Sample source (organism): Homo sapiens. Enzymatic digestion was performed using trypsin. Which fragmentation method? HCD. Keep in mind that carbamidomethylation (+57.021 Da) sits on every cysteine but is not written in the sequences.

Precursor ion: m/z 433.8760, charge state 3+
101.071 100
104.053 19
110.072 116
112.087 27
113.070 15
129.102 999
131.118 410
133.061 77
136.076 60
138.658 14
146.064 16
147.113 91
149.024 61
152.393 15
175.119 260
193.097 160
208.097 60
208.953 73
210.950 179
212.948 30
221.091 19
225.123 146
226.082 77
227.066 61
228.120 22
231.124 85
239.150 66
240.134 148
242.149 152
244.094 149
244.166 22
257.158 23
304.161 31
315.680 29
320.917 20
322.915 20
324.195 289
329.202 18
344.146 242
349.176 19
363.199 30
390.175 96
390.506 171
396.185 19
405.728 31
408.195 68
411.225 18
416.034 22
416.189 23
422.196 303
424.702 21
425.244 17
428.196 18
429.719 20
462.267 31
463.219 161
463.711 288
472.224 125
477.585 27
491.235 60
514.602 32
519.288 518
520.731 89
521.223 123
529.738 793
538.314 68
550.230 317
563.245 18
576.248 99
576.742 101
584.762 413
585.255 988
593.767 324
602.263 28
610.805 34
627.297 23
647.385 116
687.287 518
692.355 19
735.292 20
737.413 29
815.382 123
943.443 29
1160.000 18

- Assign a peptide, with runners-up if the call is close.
  LQDQKHDMER
Match confidence: very high, 99%

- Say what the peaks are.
  immonium Q at 101.071, immonium M at 104.053, immonium H at 110.072, immonium R-NH3 at 112.087, y1 at 175.119, b2-NH3 at 225.123, b2 at 242.149, internal-QD at 244.094, internal-QK at 257.158, y2 at 304.161, y5++ at 344.146, y6++ at 408.195, b7-NH3++ at 424.702, precursor-NH3+++ at 428.196, y7-H2O++ at 463.219, y7-NH3++ at 463.711, y7++ at 472.224, y8-H2O++ at 520.731, y8-NH3++ at 521.223, y8++ at 529.738, y4 at 550.230, y9-H2O++ at 584.762, y9-NH3++ at 585.255, y9++ at 593.767, y5 at 687.287, y6 at 815.382, y7 at 943.443

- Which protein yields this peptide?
  Cytospin-A (SPECC1L, Q69YQ0), residues 721 to 730.

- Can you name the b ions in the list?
  b2.

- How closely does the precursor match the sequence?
  Referenced to the computed m/z of 433.8752, the error is +1.9 ppm.